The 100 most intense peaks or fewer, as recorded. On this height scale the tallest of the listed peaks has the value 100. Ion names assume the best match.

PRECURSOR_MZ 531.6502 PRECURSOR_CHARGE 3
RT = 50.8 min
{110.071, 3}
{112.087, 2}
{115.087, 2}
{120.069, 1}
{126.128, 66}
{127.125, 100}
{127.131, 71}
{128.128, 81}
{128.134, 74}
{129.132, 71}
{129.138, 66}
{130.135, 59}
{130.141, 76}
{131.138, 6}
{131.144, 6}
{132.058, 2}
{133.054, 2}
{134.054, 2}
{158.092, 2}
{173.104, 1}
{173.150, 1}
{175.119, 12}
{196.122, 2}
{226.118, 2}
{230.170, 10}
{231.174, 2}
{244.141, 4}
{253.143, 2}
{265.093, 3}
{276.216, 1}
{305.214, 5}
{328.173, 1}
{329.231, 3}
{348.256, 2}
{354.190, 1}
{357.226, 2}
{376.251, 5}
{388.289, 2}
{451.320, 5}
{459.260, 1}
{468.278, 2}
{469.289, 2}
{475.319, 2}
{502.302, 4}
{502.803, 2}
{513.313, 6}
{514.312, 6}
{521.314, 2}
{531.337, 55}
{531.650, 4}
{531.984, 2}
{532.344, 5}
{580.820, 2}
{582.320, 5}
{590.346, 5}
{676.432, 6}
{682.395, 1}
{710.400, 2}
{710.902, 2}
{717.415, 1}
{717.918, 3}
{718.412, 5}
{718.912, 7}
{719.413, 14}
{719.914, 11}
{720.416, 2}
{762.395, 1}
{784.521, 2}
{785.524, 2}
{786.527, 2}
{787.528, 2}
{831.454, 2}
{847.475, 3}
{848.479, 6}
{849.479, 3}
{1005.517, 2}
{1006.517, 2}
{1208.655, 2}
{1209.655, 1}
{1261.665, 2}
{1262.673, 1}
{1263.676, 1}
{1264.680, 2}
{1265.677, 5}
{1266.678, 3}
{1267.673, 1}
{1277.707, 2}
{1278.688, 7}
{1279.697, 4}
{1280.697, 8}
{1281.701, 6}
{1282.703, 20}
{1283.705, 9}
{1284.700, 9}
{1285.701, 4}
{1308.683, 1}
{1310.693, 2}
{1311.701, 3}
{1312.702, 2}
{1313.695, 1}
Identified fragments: 451.320 is y(1), 676.432 is y(3), 502.302 is y(6)++, 376.251 is b(1), 475.319 is b(2), 590.346 is b(3), 459.260 is b(6)++, 348.256 is a(1), 531.650 is prec+++, 112.087 is imm. R-NH3, 305.214 is tag ion, 126.128 is reporter ion, 127.125 is reporter ion, 127.131 is reporter ion, 128.128 is reporter ion, 128.134 is reporter ion, 129.132 is reporter ion, 129.138 is reporter ion, 130.135 is reporter ion, 130.141 is reporter ion, 131.138 is reporter ion, 131.144 is reporter ion, 502.803 is y(6)++ 13C, 531.984 is prec+++ 13C
ID: (tmtpro)-AVDNGRPQK(tmtpro) (0.90)
PTMs: a TMTpro tag on the N-terminus and a TMTpro tag on K9
Molecular formula: C56[13C]14H119N17[15N]4O20
Monoisotopic mass: 1591.9291 Da
Explained intensity: 69%
Bonds covered: 5 of 8
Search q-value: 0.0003
Measured neutral mass: 1591.929 Da
Stretches of unproven order: N4-R6, P7-Q8

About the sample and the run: Source organism: Homo sapiens. The digesting enzyme was trypsin. Acquisition details: instrument Orbitrap Exploris 480, fragmentation HCD.